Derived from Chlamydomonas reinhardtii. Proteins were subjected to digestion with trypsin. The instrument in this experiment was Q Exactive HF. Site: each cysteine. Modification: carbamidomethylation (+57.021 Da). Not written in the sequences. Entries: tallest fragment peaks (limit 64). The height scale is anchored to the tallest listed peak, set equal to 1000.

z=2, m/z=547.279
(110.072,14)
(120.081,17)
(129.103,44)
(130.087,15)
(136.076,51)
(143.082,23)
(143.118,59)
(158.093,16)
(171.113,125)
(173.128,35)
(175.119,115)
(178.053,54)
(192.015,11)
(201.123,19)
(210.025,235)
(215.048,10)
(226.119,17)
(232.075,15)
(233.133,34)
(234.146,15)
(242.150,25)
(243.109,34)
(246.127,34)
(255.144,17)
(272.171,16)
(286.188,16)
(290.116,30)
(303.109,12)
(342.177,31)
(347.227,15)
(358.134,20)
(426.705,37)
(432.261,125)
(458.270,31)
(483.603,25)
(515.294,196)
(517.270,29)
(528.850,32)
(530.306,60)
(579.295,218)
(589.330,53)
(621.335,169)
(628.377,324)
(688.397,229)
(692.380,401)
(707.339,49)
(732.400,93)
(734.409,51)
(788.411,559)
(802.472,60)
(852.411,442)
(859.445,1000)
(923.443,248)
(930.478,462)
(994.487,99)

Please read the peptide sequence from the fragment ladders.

A precursor at m/z 547.279 with charge 2+ means a neutral mass of 1092.543 Da.

y ladder (C-terminus first), start = water + proton (19.018):
y1 175.119: +156.101 = R
y ion 432.261: +257.142 = possibly E + K, or R + T
y ion 579.295: +147.034 = M(+15.99)
y ion 692.380: +113.085 = L/I
y ion 852.411: +160.031 = C(+57.02)
y ion 923.443: +71.032 = A
y ion 994.487: +71.044 = A
Final y -> MH+: 99.06 = V

We read the b series from the N-terminus, starting from a proton (1.007):
b2 171.113: +170.106 = possibly A + V, or G + L/I
b3 242.150: +71.037 = A

The steps fix VAACLM[Oxidation]<gap 257.142>R, where a mass stands for residues that they leave open. Read L as L or I.

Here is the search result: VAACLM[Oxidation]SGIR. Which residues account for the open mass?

The gap of 257.142 is SGI, calculated 257.138.
Calculated mass 1092.542 Da; observed 1092.543 Da.

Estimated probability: 0.99
Fragment matches: 175.119 is y1; 432.261 is y4; 579.295 is y5; 692.380 is y6; 852.411 is y7; 426.705 is y7++; 923.443 is y8; 994.487 is y9; 171.113 is b2; 242.150 is b3; 158.093 is y1-NH3; 515.294 is y5-CH4SO; 628.377 is y6-CH4SO; 788.411 is y7-CH4SO; 859.445 is y8-CH4SO; 143.118 is a2